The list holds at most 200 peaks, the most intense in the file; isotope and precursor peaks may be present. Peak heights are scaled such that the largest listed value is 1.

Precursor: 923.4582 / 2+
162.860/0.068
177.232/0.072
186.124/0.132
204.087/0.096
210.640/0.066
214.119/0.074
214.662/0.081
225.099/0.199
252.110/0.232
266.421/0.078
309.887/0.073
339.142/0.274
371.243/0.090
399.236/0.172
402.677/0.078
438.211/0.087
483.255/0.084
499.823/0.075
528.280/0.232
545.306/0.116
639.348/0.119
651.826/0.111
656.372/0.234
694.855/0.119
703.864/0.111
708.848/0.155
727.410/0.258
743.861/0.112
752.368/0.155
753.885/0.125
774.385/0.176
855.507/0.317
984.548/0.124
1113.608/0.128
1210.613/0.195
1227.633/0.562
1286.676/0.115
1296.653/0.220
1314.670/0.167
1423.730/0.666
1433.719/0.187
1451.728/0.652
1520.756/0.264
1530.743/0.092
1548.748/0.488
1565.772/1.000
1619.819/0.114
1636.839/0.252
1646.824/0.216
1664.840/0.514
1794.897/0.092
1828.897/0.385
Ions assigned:
399.24 → b3
528.28 → b4
656.37 → b5
727.41 → b6
855.51 → b7
984.55 → b8
1227.63 → b10
1314.67 → b11
1451.73 → b12
1565.77 → b13
1664.84 → b14
639.35 → b5-NH3
1210.61 → b10-NH3
1296.65 → b11-H2O
1433.72 → b12-H2O
1548.75 → b13-NH3
774.39 → b13-H2O²⁺
1646.82 → b14-H2O
371.24 → a3
1286.68 → a11
1423.73 → a12
1636.84 → a14
186.12 → internal NV-CO
214.12 → internal NV
225.10 → internal SH
252.11 → internal HN
339.14 → internal SHN
438.21 → internal SHNV
Best match: RLEEKAKEQDSHNVY
Chance of being right: 99%
Precursor error: +0.1 ppm; Organism: Caenorhabditis elegans; Specificity: one end was not made by the enzyme

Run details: The specimen is from Caenorhabditis elegans. Sample details: strain: syp-4::ha(ie29); gfp::cosa-1(meIs8); genotype: HA-tagged SYP-4, GFP-tagged COSA-1; material: meiotic nuclei from germline; time: young adult (48 hours after L1); medium: peptone-enriched nematode growth medium with E. coli OP50; treatment: bait: anti-HA antibody (SYP-4::HA); extract: anti-HA immunoprecipitation, in-gel digestion. For digestion, chymotrypsin was used.